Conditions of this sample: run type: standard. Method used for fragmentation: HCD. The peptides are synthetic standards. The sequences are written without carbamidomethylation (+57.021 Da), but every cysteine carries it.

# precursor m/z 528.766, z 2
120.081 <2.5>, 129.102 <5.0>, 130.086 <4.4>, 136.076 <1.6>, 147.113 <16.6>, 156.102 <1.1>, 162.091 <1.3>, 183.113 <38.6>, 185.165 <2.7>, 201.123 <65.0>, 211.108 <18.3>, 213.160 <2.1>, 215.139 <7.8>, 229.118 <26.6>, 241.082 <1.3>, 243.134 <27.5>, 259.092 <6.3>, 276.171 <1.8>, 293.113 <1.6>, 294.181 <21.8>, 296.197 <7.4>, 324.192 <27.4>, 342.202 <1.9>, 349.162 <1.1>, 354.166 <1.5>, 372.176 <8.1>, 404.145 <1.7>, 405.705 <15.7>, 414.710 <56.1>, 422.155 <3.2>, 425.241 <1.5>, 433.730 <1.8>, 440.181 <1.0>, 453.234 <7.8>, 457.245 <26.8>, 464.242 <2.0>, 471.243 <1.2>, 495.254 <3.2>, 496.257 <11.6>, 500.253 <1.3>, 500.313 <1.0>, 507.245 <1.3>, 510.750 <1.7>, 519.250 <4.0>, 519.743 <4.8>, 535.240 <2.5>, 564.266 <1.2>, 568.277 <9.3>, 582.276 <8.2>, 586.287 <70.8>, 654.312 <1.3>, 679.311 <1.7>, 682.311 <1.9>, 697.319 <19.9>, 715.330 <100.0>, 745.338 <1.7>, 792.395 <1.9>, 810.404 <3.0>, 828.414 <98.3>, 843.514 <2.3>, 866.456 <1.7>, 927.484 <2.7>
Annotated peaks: 147.113 [y1] | 294.181 [y2] | 457.245 [y3] | 586.287 [y4] | 715.330 [y5] | 828.414 [y6] | 414.710 [y6^2+] | 927.484 [y7] | 464.242 [y7^2+] | 229.118 [b2] | 342.202 [b3] | 471.243 [b4] | 129.102 [y1-H2O] | 130.086 [y1-NH3] | 276.171 [y2-H2O] | 568.277 [y4-H2O] | 697.319 [y5-H2O] | 349.162 [y5-H2O^2+] | 810.404 [y6-H2O] | 405.705 [y6-H2O^2+] | 211.108 [b2-H2O] | 324.192 [b3-H2O] | 453.234 [b4-H2O] | 582.276 [b5-H2O] | 745.338 [b6-H2O] | 201.123 [a2] | 185.165 [internal-VL-CO] | 213.160 [internal-VL] | 215.139 [internal-LE-CO] | 241.082 [internal-EE-H2O] | 243.134 [internal-LE] | 259.092 [internal-EE] | 293.113 [internal-EY] | 354.166 [internal-LEE-H2O] | 372.176 [internal-LEE] | 404.145 [internal-EEY-H2O] | 422.155 [internal-EEY] | 440.181 [internal-EYF] | 535.240 [internal-LEEY] | 120.081 [F immonium] | 136.076 [Y immonium]
Ranking:
* EVLEEYFK	99%
Modifications: none | Calculated monoisotopic mass: 1055.5175 Da | Bonds covered: 7 of 7